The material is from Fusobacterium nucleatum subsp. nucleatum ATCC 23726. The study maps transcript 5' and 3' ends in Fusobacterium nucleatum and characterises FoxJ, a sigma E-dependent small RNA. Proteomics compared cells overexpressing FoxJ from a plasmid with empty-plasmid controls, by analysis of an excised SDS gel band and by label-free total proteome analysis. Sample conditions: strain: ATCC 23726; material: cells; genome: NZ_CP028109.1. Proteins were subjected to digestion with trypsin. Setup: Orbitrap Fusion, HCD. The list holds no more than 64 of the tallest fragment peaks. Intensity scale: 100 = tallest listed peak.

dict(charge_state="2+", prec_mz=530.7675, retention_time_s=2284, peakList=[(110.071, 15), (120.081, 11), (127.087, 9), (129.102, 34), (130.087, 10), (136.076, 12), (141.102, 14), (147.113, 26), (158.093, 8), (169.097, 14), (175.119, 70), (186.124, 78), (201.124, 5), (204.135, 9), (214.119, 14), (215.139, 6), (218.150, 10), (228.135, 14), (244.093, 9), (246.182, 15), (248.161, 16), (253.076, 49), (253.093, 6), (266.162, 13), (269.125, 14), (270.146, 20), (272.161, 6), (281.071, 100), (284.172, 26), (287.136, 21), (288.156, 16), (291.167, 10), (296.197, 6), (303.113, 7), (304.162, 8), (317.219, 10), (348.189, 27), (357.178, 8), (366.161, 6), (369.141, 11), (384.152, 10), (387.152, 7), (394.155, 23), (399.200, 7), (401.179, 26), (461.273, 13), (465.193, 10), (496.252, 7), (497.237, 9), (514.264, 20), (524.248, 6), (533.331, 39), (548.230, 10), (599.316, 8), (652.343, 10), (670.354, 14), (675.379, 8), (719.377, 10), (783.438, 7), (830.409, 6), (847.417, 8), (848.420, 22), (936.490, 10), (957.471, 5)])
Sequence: NVEEQIGSGK
P(correct): 0.99
Mods: none; Elemental formula: C43H73N13O18; Calculated mass: 1059.5197 Da; Error: +0.7 ppm; Matched intensity: 22%; Protein: Uncharacterized protein (HMPREF0397_1815, D5RF29); Location: 10-19; Organism: Fusobacterium nucleatum; Measured neutral mass: 1059.520 Da; Order taken from the database: N1-V2, E3-Q5
Annotated peaks: [(129.102, "y1-H2O"), (130.087, "y1-NH3"), (147.113, "y1"), (186.124, "a2"), (204.135, "y2"), (214.119, "b2"), (291.167, "y3"), (348.189, "y4"), (461.273, "y5"), (847.417, "y8")]